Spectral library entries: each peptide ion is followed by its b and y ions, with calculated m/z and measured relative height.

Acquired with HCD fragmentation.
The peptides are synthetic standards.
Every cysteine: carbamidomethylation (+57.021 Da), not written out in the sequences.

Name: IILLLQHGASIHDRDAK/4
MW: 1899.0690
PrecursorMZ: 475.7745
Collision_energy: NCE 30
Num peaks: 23
147.113 29 y1
218.150 49 y2
227.175 100 b2
340.259 18 b3
371.186 8 y6(2+)
402.871 10 y11(3+)
445.557 5 y12(3+)
471.244 8 y8(2+)
483.252 32 y13(3+)
489.278 10 y4
520.946 47 y14(3+)
535.273 30 y10(2+)
558.641 89 y15(3+)
596.336 16 y16(3+)
603.802 79 y11(2+)
604.305 58 y5
667.832 29 y12(2+)
724.374 84 y13(2+)
741.364 13 y6
780.916 48 y14(2+)
837.458 10 y15(2+)
941.480 5 y8
1069.538 10 y10

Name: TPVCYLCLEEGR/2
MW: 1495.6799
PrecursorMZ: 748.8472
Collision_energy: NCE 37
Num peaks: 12
175.119 100 y1
199.108 45 b2
232.140 25 y2
298.176 24 b3
361.183 21 y3
458.207 15 b4
490.226 13 y4
763.340 51 y6
876.424 39 y7
1039.488 50 y8
1199.518 82 y9
1298.587 38 y10

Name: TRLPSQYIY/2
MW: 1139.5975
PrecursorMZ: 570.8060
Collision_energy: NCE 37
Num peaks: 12
182.081 24 y1
234.650 1 b4(2+)
258.156 7 b2
278.166 2 b5(2+)
295.165 7 y2
342.195 3 b6(2+)
371.240 11 b3
423.727 5 b7(2+)
555.325 11 b5
683.383 100 b6
846.447 82 b7
959.531 8 b8

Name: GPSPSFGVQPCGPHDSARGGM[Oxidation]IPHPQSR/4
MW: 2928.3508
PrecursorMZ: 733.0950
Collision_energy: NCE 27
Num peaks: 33
155.081 23 b2
175.119 2 y1
242.114 30 b3
339.166 4 b4
361.191 3 y6(2+)
426.198 5 b5
470.574 4 y13(3+)
487.262 7 y4
573.267 7 b6
586.953 3 y16(3+)
605.960 5 y17(3+)
612.281 3 b18(3+)
624.321 3 y5
630.288 3 b7
659.304 4 y18(3+)
691.655 100 y19(3+)
705.357 11 y13(2+)
721.374 6 y6
734.341 16 y20(3+)
762.870 5 y14(2+)
767.364 9 y21(3+)
786.371 44 y22(3+)
831.400 3 y15(2+)
835.394 24 y23(3+)
857.415 5 b9
864.405 17 y24(3+)
879.926 5 y16(2+)
896.755 53 y25(3+)
908.437 6 y17(2+)
925.766 26 y26(3+)
988.452 3 y18(2+)
1036.979 48 y19(2+)
1101.008 7 y20(2+)

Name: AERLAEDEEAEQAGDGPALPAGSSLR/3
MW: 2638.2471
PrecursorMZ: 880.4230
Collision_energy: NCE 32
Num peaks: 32
175.119 10 y1
201.087 8 b2
344.193 10 y7(2+)
357.188 3 b3
457.714 3 b8(2+)
484.780 2 y10(2+)
519.289 8 y5
522.236 6 b9(2+)
541.309 3 b5
557.754 5 b10(2+)
590.326 6 y6
622.276 4 b11(2+)
670.352 10 b6
686.305 3 b12(2+)
687.378 100 y7
721.823 5 b13(2+)
785.379 10 b7
800.462 12 y8
863.424 3 y18(2+)
914.421 10 b8
968.552 18 y10
1025.574 23 y11
1043.464 16 b9
1114.501 15 b10
1140.601 6 y12
1197.622 18 y13
1243.544 13 b11
1268.659 8 y14
1371.602 7 b12
1442.639 4 b13
1614.688 5 b15
1671.709 3 b16

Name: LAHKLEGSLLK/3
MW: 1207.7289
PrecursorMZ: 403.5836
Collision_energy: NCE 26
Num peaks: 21
147.113 27 y1
185.128 18 b2
187.144 2 y3(2+)
260.197 6 y2
282.187 2 b5(2+)
322.187 5 b3
346.708 4 b6(2+)
373.281 2 y3
418.735 7 b8(2+)
444.282 9 y8(2+)
450.282 4 b4
475.277 15 b9(2+)
512.811 100 y9(2+)
517.334 11 y5
531.819 4 b10(2+)
548.330 82 y10(2+)
646.377 8 y6
759.461 13 y7
836.462 3 b8
887.556 12 y8
949.547 7 b9

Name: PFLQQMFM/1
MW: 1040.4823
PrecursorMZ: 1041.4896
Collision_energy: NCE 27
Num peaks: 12
150.058 1 y1
245.128 57 b2
297.127 14 y2
358.213 50 b3
428.167 3 y3
486.271 99 b4
556.226 12 y4
614.330 100 b5
684.284 13 y5
745.370 87 b6
797.368 6 y6
892.439 45 b7

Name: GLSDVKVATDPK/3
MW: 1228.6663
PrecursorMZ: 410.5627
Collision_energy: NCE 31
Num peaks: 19
147.113 15 y1
171.113 14 b2
230.624 1 y4(2+)
244.166 100 y2
258.145 1 b3
359.193 1 y3
373.172 1 b4
379.724 1 y7(2+)
429.258 2 y8(2+)
460.240 3 y4
472.240 1 b5
486.772 1 y9(2+)
530.288 8 y10(2+)
531.277 6 y5
600.335 4 b6
630.346 9 y6
699.404 1 b7
758.441 3 y7
857.509 1 y8

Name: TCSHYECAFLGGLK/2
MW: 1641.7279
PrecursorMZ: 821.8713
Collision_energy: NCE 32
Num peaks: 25
147.113 60 y1
260.197 16 y2
262.086 24 b2
317.218 36 y3
374.240 88 y4
486.177 41 b4
487.324 34 y5
505.179 10 b8(2+)
578.713 7 b9(2+)
634.392 24 y6
647.816 81 y11(2+)
649.240 40 b5
691.332 57 y12(2+)
705.429 15 y7
771.347 23 y13(2+)
778.282 26 b6
865.460 38 y8
938.313 14 b7
994.503 84 y9
1009.350 42 b8
1156.419 45 b9
1157.566 100 y10
1269.503 21 b10
1381.657 37 y12
1383.546 28 b12

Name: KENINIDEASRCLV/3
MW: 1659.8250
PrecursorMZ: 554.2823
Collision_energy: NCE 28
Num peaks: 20
118.086 100 y1
231.170 10 y2
300.161 16 b5(2+)
353.189 12 y6(2+)
372.188 18 b3
391.201 10 y3
417.711 15 y7(2+)
478.738 13 b8(2+)
485.272 43 b4
599.315 85 b5
634.334 87 y5
635.823 11 b11(2+)
705.371 79 y6
712.399 28 b6
715.838 92 b12(2+)
772.380 82 b13(2+)
827.426 48 b7
834.414 60 y7
949.441 40 y8
956.468 15 b8

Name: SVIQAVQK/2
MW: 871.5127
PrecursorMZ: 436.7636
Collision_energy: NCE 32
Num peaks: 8
147.113 21 y1
187.108 66 b2
275.171 33 y2
343.713 9 y6(2+)
374.240 22 y3
445.277 48 y4
573.336 43 y5
686.420 100 y6